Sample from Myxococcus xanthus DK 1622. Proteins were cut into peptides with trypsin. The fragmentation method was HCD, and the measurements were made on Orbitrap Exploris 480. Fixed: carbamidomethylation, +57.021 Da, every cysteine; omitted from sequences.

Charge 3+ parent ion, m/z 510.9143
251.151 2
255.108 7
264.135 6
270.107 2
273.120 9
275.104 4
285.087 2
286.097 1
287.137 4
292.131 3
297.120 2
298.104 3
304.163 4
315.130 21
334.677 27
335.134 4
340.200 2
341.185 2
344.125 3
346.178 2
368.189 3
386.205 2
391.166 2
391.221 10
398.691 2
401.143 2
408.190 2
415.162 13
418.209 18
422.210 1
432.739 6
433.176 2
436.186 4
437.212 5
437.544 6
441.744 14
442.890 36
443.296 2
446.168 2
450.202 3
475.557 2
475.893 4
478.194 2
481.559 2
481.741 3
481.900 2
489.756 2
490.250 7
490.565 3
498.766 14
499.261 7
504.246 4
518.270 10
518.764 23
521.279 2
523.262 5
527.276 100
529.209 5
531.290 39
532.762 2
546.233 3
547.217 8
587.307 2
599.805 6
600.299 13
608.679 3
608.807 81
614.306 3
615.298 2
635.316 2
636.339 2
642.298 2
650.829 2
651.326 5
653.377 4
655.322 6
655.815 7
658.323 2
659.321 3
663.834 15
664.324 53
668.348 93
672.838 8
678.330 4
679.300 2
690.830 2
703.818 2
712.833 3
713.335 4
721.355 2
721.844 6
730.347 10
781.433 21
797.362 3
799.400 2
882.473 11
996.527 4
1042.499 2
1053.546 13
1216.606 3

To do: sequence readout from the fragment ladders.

Neutral precursor mass: 1529.721 Da, from m/z 510.9143 at charge 3+.

y series | from C-terminus | start H2O + H+ (19.018):
y2 304.163: +285.145 = possibly E + R, or V + W
y3 418.209: +114.046 = N
y4 531.290: +113.081 = L/I
y5 668.348: +137.058 = H
y6 781.433: +113.085 = L/I
y7 882.473: +101.040 = T
y8 996.527: +114.054 = N
y9 1053.546: +57.019 = G
y10 1216.606: +163.060 = Y
Step from the final y ion to the whole peptide (MH+): 314.12 = possibly Q + W

The b series goes from the N-terminus, and its starting value is a proton (1.007):
b? 315.130: +314.123 = possibly Q + W
b? 478.194: +163.064 = Y

What the steps support is [gap 314.123]YGNTLHLN[gap 285.145]; they leave the rest open. I and L are not distinguished.

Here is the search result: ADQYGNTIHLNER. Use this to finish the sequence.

314.123 Da is ADQ, whose residues add up to 314.123.
285.145 Da is ER, whose residues add up to 285.144.
Total: 1529.722 Da calculated, 1529.721 Da from the precursor.

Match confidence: secure, 99%
Ions assigned: [(251.151, "internal IH"), (255.108, "internal GNT-H2O"), (264.135, "internal QY-CO"), (273.120, "internal GNT"), (287.137, "a3"), (292.131, "internal QY"), (297.120, "b3-H2O"), (298.104, "b3-NH3"), (304.163, "y2"), (315.130, "b3"), (334.677, "y5^2"), (335.134, "internal YGN"), (386.205, "internal GNTI"), (391.221, "y6^2"), (418.209, "y3"), (432.739, "y7-H2O^2"), (436.186, "internal YGNT"), (441.744, "y7^2"), (450.202, "a4"), (478.194, "b4"), (489.756, "y8-H2O^2"), (490.250, "y8-NH3^2"), (498.766, "y8^2"), (518.270, "y9-H2O^2"), (518.764, "y9-NH3^2"), (527.276, "y9^2"), (531.290, "y4"), (599.805, "y10-H2O^2"), (600.299, "y10-NH3^2"), (608.807, "y10^2"), (651.326, "y5-NH3"), (663.834, "y11-H2O^2"), (664.324, "y11-NH3^2"), (668.348, "y5"), (672.838, "y11^2"), (721.844, "y12-NH3^2"), (730.347, "y12^2"), (781.433, "y6"), (882.473, "y7"), (996.527, "y8"), (1053.546, "y9"), (1216.606, "y10")]